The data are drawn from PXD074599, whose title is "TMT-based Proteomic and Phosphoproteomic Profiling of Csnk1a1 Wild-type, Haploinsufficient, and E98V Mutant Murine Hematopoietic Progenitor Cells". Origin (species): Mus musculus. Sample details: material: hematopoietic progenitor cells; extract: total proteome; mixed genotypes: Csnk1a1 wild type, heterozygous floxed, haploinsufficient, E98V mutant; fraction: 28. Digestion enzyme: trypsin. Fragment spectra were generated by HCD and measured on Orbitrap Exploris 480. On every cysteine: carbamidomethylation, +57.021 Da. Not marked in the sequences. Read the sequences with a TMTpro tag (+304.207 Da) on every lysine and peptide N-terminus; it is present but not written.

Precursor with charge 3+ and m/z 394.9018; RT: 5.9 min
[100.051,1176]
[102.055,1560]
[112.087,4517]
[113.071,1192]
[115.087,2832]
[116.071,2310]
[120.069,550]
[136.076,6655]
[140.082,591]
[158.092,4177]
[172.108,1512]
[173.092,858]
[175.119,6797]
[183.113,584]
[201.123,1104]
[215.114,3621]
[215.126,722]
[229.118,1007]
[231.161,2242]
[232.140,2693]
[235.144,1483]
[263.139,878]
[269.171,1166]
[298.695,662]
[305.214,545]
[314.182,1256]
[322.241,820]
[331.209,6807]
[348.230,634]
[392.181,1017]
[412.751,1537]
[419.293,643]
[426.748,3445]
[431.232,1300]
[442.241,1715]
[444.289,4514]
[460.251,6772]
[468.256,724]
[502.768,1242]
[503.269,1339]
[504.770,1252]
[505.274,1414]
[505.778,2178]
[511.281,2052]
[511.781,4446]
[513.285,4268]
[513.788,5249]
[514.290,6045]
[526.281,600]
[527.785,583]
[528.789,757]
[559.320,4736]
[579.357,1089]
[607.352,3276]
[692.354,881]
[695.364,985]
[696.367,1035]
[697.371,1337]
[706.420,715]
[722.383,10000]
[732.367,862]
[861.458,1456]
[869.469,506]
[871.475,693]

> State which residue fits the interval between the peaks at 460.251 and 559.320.
The gap equals 99.069 and corresponds to valine (V), which has a residue mass of 99.068.

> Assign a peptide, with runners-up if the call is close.
RYVEVGR
P(correct): 0.99
Could also be: none found

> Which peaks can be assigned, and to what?
m/z 102.055: Imm-E
m/z 112.087: Imm-R-NH3
m/z 136.076: Imm-Y
m/z 158.092: y1-NH3
m/z 175.119: y1
m/z 201.123: internal VE-CO
m/z 215.114: y2-NH3
m/z 229.118: internal VE
m/z 231.161: b1^2
m/z 232.140: y2
m/z 235.144: internal YV-CO
m/z 263.139: internal YV
m/z 305.214: cleaved tag
m/z 314.182: y3-NH3
m/z 331.209: y3
m/z 392.181: internal YVE
m/z 426.748: b4^2
m/z 442.241: y4-H2O
m/z 460.251: y4
m/z 559.320: y5
m/z 607.352: b2-NH3
m/z 706.420: b3-NH3
m/z 722.383: y6

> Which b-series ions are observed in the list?
b1 and b4.

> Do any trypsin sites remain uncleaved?
Yes; the enzyme missed 1, after R1.